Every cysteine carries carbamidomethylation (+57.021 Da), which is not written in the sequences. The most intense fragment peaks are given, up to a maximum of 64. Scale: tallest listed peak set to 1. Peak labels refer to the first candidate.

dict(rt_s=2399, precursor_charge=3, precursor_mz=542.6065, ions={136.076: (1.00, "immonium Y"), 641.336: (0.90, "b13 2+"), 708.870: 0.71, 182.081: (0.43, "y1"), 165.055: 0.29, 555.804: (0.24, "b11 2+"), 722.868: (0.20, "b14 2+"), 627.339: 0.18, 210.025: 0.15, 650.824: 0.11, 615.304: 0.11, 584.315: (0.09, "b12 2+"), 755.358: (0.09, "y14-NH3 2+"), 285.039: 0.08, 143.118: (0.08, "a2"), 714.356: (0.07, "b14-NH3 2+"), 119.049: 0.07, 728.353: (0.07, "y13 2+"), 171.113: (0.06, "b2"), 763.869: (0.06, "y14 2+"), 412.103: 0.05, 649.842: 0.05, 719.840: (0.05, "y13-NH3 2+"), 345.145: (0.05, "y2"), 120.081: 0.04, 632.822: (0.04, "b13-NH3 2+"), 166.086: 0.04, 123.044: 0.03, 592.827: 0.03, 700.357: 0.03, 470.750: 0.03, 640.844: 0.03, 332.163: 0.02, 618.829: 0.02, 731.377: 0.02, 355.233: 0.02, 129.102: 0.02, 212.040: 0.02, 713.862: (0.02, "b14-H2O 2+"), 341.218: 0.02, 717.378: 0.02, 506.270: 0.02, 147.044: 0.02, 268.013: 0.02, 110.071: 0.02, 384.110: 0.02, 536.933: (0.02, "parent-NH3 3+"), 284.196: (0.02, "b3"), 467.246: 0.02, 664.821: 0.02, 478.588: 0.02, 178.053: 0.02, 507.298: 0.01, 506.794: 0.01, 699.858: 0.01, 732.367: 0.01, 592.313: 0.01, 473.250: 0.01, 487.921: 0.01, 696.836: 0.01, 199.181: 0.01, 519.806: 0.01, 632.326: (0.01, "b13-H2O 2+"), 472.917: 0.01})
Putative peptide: VAIERAGRAADGNYY (confidence 99%)
Calculated mass: 1624.7958 Da; Error: +1.2 ppm; Bond coverage: 7 of 14; Measured neutral mass: 1624.798 Da; Stretches of unproven order: E4-D11

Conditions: Species of origin: Homo sapiens. Sample details: material: prefrontal cortex, sarkosyl-insoluble filament extract; clinical group: FTLD-TDP type C; extract: sarkosyl-insoluble, chymotrypsin digest; fraction: 2. Digest: chymotrypsin. The mass spectrometer used was Q Exactive Plus, with HCD as the fragmentation method.